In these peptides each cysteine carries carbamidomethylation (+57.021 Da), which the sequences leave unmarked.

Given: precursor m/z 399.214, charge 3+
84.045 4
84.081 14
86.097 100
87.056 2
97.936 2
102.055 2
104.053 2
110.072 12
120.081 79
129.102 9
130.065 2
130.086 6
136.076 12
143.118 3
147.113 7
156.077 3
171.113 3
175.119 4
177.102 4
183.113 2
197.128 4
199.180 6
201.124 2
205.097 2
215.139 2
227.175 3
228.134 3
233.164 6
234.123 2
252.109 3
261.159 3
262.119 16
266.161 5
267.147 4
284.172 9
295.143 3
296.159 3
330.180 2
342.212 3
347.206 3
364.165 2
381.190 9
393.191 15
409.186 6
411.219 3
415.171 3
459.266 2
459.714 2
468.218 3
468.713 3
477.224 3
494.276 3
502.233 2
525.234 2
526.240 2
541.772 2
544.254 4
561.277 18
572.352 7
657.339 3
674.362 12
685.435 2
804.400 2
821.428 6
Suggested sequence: IGGFFIYNHK
Estimated probability: 0.99
Explained intensity: 79%
Backbone bonds with an ion: 8 of 9
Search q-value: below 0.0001
Protein: MHD domain-containing protein (NEMVEDRAFT_v1g102934, A7S370)
Position in protein: 2-11
Measured neutral mass: 1194.620 Da
Order not shown by the fragments: Y7-N8
Fragment matches:
84.081 K-NH3 immonium
86.097 L/I immonium
87.056 N immonium
110.072 H immonium
120.081 F immonium
129.102 y1-H2O+
130.086 y1-NH3+
136.076 Y immonium
143.118 a2+
147.113 y1+
171.113 b2+
177.102 internal GF-CO
205.097 internal GF
228.134 b3+
233.164 internal FI-CO
252.109 internal NH
261.159 internal FI
262.119 internal GGF
266.161 y2-H2O+
267.147 y2-NH3+
284.172 y2+
295.143 internal FF
381.190 y3-NH3+
409.186 internal GGFF
411.219 y6++
415.171 internal YNH
541.772 y9++
544.254 y4-NH3+
561.277 y4+
657.339 y5-NH3+
674.362 y5+
804.400 y6-NH3+
821.428 y6+

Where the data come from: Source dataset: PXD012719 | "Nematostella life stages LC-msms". Taxon: Nematostella vectensis. The peptides come from proteins digested with trypsin. Tandem mass spectra were obtained on Q Exactive by means of HCD fragmentation.